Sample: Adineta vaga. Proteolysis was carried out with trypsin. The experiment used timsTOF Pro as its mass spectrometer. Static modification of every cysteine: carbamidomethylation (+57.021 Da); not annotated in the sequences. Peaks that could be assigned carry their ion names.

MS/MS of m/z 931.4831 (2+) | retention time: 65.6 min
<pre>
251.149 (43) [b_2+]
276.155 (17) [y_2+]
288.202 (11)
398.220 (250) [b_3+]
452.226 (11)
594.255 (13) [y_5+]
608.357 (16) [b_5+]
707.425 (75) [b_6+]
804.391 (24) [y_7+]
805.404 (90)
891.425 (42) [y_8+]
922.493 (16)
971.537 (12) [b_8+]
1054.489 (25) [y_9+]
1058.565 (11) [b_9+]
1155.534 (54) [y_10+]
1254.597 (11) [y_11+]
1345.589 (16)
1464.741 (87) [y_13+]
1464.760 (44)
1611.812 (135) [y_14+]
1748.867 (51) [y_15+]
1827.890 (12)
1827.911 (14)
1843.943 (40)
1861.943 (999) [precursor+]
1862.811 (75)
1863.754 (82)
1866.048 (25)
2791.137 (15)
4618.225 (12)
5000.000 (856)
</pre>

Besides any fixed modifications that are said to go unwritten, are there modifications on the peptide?
No.

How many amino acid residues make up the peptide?
Residues: 16.

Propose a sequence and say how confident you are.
{"IHFPLVTYSPICSAEK": "99%"}